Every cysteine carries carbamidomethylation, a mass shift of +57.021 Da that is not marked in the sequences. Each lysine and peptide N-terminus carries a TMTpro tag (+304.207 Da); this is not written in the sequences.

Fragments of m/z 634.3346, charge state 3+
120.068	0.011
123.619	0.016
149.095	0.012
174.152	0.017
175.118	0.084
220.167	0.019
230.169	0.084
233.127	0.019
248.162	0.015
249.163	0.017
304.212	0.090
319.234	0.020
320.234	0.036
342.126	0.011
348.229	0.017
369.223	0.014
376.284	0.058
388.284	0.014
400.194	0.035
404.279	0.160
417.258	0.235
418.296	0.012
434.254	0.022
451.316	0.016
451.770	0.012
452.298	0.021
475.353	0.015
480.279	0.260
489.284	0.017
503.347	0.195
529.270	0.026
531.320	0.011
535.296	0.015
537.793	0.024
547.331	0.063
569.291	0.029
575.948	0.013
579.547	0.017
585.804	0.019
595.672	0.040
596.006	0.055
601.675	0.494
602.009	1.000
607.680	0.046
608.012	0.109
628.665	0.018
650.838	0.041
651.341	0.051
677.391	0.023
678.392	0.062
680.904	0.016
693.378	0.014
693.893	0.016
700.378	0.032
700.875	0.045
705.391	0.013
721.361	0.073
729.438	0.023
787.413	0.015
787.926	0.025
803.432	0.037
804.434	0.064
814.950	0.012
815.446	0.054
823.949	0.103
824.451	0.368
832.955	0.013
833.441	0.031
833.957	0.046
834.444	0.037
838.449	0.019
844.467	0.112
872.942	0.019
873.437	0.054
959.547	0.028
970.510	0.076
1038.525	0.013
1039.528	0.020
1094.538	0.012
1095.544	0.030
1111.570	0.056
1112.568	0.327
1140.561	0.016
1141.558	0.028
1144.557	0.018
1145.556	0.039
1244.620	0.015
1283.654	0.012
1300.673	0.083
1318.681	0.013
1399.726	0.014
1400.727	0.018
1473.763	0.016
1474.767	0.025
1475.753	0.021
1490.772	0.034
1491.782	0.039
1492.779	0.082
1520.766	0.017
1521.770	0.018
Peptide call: VVPEDGS[+79.9663]PEKR
Match confidence: 99%
Close rivals: none
Modifications: phosphorylation on S7
Elemental formula: C67[13C]14H136N17[15N]4O28P
Calculated monoisotopic mass: 1899.9952 Da
Error: -7.0 ppm
Intensity explained: 53%
Bond coverage: 7 of 10
Protein match: A-kinase anchor protein 17A (AKAP17A, Q02040)
Residues: 531-541
Protein's organism: Homo sapiens
Observed mass: 1899.982 Da
Residues whose order the peaks leave open: P3-E4, G6-S7, P8-E9
Labelled peaks:
- 175.118: y1
- 304.212: y2(2+)
- 417.258: y4(2+)
- 529.270: y6(2+)
- 404.279: b1
- 503.347: b2
- 729.438: b4
- 844.467: b5
- 451.770: y5-98(2+)
- 959.547: y6-98
- 480.279: y6-98(2+)
- 537.793: y7-98(2+)
- 1300.673: y9-98
- 650.838: y9-98(2+)
- 1399.726: y10-98
- 700.378: y10-98(2+)
- 970.510: b7-98
- 814.950: b10-98(2+)
- 376.284: a1
- 475.353: a2
- 601.675: p-98(3+)
- 342.126: int. PED
- 602.009: p-98(3+) isotope
- 651.341: y9-98(2+) isotope
- 700.875: y10-98(2+) isotope
- 1400.727: y10-98 isotope

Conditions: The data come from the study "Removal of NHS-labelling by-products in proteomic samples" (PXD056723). Species in the dataset: Homo sapiens and Bos taurus. The study develops a post-labelling treatment to reverse over-labelling of serine, threonine and tyrosine residues by NHS-ester isobaric (TMT) reagents, aiming to improve identification and quantitation. A BSA/casein digest was treated with methanol, ammonium hydroxide, hydroxylamine or methylamine, and TMTpro-labelled Expi293 human cell peptides were quenched with Tris, hydroxylamine or methylamine, then pooled and phospho-enriched to test compatibility with phosphopeptides. Experimental condition: strain: Expi293; material: cell line tryptic peptides; treatment: pooled quench conditions; extract: phosphopeptide enriched (Zr IMAC); pooled channels: Tris, hydroxylamine, methylamine quench. The digesting enzyme was trypsin. Tandem mass spectra were obtained on Orbitrap Ascend by means of HCD fragmentation.